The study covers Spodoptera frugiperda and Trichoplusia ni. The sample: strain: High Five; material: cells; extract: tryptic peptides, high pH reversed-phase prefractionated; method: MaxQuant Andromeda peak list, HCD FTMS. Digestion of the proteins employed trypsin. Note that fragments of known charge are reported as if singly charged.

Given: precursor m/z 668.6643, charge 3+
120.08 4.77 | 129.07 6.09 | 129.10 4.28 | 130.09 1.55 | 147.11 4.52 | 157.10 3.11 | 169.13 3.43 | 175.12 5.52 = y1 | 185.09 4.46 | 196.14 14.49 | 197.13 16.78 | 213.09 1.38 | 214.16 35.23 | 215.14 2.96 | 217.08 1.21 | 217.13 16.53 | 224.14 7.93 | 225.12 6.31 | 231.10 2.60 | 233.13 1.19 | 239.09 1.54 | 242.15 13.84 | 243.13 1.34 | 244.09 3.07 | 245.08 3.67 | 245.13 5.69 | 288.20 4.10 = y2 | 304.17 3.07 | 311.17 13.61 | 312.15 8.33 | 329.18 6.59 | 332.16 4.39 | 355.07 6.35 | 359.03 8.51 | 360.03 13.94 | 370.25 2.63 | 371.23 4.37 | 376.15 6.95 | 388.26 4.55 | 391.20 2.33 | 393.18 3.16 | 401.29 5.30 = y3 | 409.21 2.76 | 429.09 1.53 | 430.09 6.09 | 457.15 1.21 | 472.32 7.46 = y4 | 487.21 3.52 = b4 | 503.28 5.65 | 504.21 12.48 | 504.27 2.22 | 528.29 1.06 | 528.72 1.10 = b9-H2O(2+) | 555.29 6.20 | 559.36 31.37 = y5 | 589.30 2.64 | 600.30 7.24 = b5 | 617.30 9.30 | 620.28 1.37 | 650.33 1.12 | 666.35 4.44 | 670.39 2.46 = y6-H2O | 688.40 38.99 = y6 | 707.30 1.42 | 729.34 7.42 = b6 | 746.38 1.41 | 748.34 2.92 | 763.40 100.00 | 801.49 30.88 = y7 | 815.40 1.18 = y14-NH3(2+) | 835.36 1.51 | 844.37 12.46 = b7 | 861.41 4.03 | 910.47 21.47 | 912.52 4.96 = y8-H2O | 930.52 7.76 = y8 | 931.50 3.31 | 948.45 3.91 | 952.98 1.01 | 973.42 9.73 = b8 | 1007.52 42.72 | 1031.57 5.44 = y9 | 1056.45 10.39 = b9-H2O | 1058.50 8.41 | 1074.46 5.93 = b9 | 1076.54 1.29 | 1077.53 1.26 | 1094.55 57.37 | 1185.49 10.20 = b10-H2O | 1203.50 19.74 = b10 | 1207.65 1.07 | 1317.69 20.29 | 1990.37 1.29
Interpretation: KNDEIEDETELESAIIR
Est. probability: 99%
Other possibilities: -
Modified residues: none | Share of listed intensity explained: 28%